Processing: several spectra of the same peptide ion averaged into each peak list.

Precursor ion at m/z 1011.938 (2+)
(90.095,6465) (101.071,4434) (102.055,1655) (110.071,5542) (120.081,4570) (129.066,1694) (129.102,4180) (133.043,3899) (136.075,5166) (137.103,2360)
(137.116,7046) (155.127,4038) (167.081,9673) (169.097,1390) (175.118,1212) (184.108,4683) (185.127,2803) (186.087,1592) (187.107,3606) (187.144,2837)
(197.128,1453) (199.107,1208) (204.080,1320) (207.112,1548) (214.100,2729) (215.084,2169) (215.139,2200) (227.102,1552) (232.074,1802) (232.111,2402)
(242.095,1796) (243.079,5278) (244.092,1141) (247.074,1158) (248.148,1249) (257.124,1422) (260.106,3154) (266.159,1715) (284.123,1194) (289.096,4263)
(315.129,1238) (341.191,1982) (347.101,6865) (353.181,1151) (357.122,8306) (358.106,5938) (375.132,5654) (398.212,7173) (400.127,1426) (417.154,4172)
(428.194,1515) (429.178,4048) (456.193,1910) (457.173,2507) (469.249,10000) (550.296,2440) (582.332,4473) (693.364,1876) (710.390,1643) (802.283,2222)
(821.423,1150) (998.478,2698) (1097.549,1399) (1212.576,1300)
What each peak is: 260.106: b2, 375.132: b3, 129.102: y1-18, 242.095: b2-18, 243.079: b2-17, 357.122: b3-18, 358.106: b3-17, 456.193: b4-18, 457.173: b4-17, 101.071: a1, 232.111: a2, 186.087: int(AGG), 417.154: int(C(cam)QQ), 133.043: Imm-C(cam)
Suggested sequence: QMDVC(cam)AD(cam)VC(cam)QQIAGGE(cam)K
Estimated probability: 30%
Close rivals: QMDVC(cam)ADVC(cam)QQIAGGE(cam)K(cam) [25%]
Localization is not certain.

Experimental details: The sample originates from Escherichia coli. Peptide fragmentation: HCD.